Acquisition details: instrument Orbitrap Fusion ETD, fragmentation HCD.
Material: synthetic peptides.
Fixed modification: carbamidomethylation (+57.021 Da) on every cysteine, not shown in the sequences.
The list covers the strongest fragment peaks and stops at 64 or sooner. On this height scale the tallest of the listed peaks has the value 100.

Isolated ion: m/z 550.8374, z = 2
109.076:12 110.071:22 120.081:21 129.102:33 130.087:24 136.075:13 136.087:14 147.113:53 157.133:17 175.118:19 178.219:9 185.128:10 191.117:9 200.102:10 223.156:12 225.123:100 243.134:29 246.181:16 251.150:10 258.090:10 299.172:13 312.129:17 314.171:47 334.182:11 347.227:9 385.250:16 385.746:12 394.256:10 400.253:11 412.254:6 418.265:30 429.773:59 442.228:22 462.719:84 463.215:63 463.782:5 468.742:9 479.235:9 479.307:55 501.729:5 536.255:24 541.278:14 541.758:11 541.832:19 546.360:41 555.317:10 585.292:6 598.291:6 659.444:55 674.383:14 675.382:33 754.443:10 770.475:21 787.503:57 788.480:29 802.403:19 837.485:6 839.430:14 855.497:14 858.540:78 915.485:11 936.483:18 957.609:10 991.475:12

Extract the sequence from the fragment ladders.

In neutral form, the 2+ precursor at m/z 550.8374 has a mass of 1099.660 Da.

Reading the y ions from the C-terminus, with water plus a proton (19.018) as the start:
y1 147.113: +128.095 = K
y2 246.181: +99.068 = V
y3 347.227: +101.046 = T
y4 418.265: +71.038 = A
y5 546.360: +128.095 = K
y6 659.444: +113.084 = L/I
y7 787.503: +128.059 = Q
y8 858.540: +71.037 = A
y9 957.609: +99.069 = V
Mass difference, last y ion to MH+: 143.06 = T with the terminal +42.01

Starting from a proton (1.007), the b series reads from the N-terminus:
b2 243.134: +242.127 = a gap (could be E + L/I, or K + N, in either order)
b3 314.171: +71.037 = A
b4 442.228: +128.057 = Q
b5 555.317: +113.089 = L/I
b7 754.443: +199.126 = a gap (could be A + K, in either order)
b8 855.497: +101.054 = T
Gap from the last b ion to MH+ - H2O: 227.16 = a gap (could be K + V, in either order)

Spectrum assigned to [Acetyl]-TVAQIKATVK (calc. 1099.660 Da). Telling L from I takes more than these masses.

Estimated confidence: 0.90
Fragment annotation: y1 (147.113), y2 (246.181), y3 (347.227), y4 (418.265), y5 (546.360), y6 (659.444), y7 (787.503), y7^2 (394.256), y8 (858.540), y8^2 (429.773), y9 (957.609), y9^2 (479.307), b2 (243.134), b3 (314.171), b4 (442.228), b5 (555.317), b7 (754.443), b8 (855.497), y1-H2O (129.102), y1-NH3 (130.087), y4-H2O (400.253), y7-NH3 (770.475), y7-H2O^2 (385.250), y7-NH3^2 (385.746), b2-H2O (225.123), b8-H2O (837.485), p-H2O^2 (541.832), internal-AQ (200.102), internal-VAQ (299.172), internal-VAQI (412.254)